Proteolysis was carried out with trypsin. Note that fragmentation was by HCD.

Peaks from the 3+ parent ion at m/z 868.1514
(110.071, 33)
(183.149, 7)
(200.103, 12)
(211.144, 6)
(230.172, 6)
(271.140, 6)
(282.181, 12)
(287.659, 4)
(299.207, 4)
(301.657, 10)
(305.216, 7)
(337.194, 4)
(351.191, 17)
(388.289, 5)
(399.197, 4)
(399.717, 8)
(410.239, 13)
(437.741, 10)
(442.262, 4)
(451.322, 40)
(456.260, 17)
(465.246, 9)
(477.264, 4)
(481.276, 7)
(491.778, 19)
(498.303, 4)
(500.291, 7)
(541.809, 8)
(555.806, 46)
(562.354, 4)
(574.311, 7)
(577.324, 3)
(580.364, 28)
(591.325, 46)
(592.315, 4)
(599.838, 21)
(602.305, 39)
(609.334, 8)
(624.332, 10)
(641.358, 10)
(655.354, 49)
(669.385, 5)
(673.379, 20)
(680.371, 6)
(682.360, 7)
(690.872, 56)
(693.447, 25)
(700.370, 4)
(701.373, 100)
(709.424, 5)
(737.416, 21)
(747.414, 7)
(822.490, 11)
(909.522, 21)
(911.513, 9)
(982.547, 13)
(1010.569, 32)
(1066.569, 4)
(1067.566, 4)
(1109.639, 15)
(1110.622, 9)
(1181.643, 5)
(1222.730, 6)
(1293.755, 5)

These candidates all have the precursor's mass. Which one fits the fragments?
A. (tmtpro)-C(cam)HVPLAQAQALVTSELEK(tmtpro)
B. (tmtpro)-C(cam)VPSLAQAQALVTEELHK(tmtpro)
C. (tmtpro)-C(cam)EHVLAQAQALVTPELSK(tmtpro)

Answer: A ((tmtpro)-C(cam)HVPLAQAQALVTSELEK(tmtpro)).

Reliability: 90%
Fragment assignments: imm H at 110.071, int(PL-CO) at 183.149, int(AQ) at 200.103, int(PL) at 211.144, int(AQA) at 271.140, int(PLA) at 282.181, b(2)^2+ at 301.657, cleaved tag at 305.216, b(3)^2+ at 351.191, int(AQAQ) at 399.197, b(4)^2+ at 399.717, int(PLAQ) at 410.239, y(1) at 451.322, b(5)^2+ at 456.260, b(1) at 465.246, int(PLAQA) at 481.276, b(6)^2+ at 491.778, b(7)^2+ at 555.806, y(2)-H2O at 562.354, a(2) at 574.311, y(2) at 580.364, b(8)^2+ at 591.325, b(2) at 602.305, int(PLAQAQ) at 609.334, b(9)^2+ at 655.354, a(3) at 673.379, b(10)-NH3^2+ at 682.360, b(10)^2+ at 690.872, y(3) at 693.447, b(3) at 701.373, b(11)^2+ at 747.414, y(4) at 822.490, y(5) at 909.522, b(5) at 911.513, b(6) at 982.547, y(6) at 1010.569, b(17)-H2O^2+ at 1067.566, y(7) at 1109.639, b(8) at 1181.643, y(8) at 1222.730, y(9) at 1293.755